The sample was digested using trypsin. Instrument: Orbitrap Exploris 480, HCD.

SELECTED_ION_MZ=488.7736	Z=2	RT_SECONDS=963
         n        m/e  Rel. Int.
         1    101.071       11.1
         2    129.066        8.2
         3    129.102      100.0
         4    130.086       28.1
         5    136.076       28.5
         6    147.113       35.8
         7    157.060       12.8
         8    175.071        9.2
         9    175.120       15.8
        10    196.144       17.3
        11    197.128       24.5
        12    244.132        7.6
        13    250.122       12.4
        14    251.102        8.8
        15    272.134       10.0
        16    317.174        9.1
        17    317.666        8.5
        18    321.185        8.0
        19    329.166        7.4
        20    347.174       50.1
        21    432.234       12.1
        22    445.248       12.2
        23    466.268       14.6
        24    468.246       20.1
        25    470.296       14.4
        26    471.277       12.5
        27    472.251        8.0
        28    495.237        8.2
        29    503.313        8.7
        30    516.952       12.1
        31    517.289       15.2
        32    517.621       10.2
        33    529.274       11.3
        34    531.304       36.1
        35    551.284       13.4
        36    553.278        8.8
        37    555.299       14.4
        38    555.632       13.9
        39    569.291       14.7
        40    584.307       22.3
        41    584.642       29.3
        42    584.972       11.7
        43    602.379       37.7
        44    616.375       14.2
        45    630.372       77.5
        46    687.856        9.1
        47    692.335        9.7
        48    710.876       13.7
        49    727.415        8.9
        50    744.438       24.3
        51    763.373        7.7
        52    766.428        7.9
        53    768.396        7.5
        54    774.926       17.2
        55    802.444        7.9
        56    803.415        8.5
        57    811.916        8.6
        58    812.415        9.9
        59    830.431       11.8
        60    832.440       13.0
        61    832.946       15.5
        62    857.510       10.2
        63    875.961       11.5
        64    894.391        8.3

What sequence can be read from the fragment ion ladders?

Charge 2+ and m/z 488.7736 put the neutral mass of the precursor at 975.533 Da.

y ions: C-terminus first, starting mass water plus a proton (19.018):
y1 147.113: +128.095 = K
y2 250.122: +103.009 = C
y3 347.174: +97.052 = P
Gap from the last y ion to MH+: 629.37 = unidentified residues

b ladder (N-terminus first), start = proton (1.007):
b(n) 432.234: +431.227 = unidentified residues
b(n) 531.304: +99.070 = V
b(n) 630.372: +99.068 = V
b(n) 830.431: +200.059 = a gap that could be C + P
MH+ less water exceeds the last b ion by 128.10, corresponding to K

The steps fix [431.227]VVPCK, where a mass stands for residues that they leave open.

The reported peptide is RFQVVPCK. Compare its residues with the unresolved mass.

431.227: RFQ, 431.228 by calculation
Whole peptide: calculated 975.532 Da, measured 975.533.

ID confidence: 0.99
Matched peaks: 101.071 (Imm-Q); 129.102 (y1-H2O); 130.086 (y1-NH3); 147.113 (y1); 250.122 (y2); 329.166 (y3-H2O); 347.174 (y3); 432.234 (b3); 531.304 (b4); 602.379 (a5); 630.372 (b5); 802.444 (a7); 803.415 (y7-NH3); 812.415 (b7-H2O); 830.431 (b7)